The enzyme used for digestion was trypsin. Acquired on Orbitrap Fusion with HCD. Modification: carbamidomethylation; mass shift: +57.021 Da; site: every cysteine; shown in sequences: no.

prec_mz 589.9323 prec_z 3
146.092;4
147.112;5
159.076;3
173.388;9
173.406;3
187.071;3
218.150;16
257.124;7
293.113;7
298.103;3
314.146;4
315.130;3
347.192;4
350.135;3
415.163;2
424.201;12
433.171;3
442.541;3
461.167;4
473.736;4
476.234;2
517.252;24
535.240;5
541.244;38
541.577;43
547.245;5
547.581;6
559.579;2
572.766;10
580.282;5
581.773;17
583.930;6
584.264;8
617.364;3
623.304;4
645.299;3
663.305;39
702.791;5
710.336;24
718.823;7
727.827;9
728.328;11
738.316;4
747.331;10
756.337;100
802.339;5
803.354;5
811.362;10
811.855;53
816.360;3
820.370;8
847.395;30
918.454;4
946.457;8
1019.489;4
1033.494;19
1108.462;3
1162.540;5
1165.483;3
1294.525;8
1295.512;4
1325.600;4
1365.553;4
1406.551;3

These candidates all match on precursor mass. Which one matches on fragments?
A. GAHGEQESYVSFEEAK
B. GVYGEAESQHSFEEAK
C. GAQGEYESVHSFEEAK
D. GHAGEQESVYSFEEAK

It is C, GAQGEYESVHSFEEAK. b and y ions that find a matching peak: 7 for A, 8 for B, 21 for C and 6 for D.

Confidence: 0.99
Fragment ions:
y1: 147.11
internal GE-CO: 159.08
internal GE: 187.07
y2: 218.15
b3: 257.12
internal EY: 293.11
b4: 314.15
internal QGE: 315.13
y3: 347.19
internal GEY: 350.14
y7 2+: 424.20
y8 2+: 473.74
y4: 476.23
y9 2+: 517.25
y14 3+: 547.25
y14 3+ M+1: 547.58
y10-H2O 2+: 572.77
y10 2+: 581.77
p-H2O 3+: 583.93
p-H2O 3+ M+1: 584.26
y5: 623.30
y11 2+: 663.31
b13-NH3 2+: 702.79
y6: 710.34
y12-H2O 2+: 718.82
y12 2+: 727.83
y12 2+ M+1: 728.33
y13-H2O 2+: 747.33
y13 2+: 756.34
b15-H2O 2+: 802.34
y14-H2O 2+: 811.36
y14-NH3 2+: 811.86
y14 2+: 820.37
y7: 847.40
y8: 946.46
y9: 1033.49
y10: 1162.54
y11: 1325.60